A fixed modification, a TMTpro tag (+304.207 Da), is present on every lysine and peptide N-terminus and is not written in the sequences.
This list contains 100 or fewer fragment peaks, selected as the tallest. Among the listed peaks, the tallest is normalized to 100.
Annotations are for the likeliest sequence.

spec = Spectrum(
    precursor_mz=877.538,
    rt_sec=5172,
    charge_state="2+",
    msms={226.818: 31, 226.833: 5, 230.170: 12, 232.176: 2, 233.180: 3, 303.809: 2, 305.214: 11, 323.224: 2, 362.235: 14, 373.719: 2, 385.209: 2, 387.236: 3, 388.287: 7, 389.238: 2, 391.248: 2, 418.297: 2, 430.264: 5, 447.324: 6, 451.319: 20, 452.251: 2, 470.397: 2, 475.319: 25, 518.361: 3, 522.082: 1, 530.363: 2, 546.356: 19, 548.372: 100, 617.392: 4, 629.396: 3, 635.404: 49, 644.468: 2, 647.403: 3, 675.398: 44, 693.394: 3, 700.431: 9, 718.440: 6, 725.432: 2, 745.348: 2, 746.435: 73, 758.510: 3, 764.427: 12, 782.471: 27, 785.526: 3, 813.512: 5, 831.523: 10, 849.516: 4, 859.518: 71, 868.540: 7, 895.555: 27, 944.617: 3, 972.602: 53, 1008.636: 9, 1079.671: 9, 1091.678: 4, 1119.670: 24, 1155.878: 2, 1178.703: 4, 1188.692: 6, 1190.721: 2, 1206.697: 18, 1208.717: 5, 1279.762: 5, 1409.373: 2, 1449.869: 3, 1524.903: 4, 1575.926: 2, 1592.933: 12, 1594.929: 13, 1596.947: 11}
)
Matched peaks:
  451.319 y1
  548.372 y2
  635.404 y3
  782.471 y4
  895.555 y5
  1008.636 y6
  1079.671 y7
  1208.717 y8
  1279.762 y9
  362.235 b1
  475.319 b2
  546.356 b3
  675.398 b4
  746.435 b5
  859.518 b6
  972.602 b7
  1119.670 b8
  1206.697 b9
  530.363 y2-H2O
  617.392 y3-H2O
  1188.692 b9-H2O
  447.324 a2
  518.361 a3
  647.403 a4
  718.440 a5
  831.523 a6
  1091.678 a8
  1178.703 a9
  385.209 int. LAEA
  305.214 tag ion
Suggested sequence: GLAEAILFSPK
Match probability: 0.99
Elemental formula: C70[13C]14H138N14[15N]4O21
Cleavages seen: 10 of 10
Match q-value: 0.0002
Protein's organism: Bdellovibrio bacteriovorus
Neutral mass: 1753.061 Da

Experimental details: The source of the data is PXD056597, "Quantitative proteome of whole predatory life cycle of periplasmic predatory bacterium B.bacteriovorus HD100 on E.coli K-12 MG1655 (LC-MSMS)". The biological source of the sample is Bdellovibrio bacteriovorus HD100. The sample: strain: HD100 and K-12 MG1655; material: cell pellet; genotype: wild type; medium: Ca/HEPES buffer. Proteolysis was carried out with trypsin. Instrument for these spectra: Orbitrap Fusion Lumos.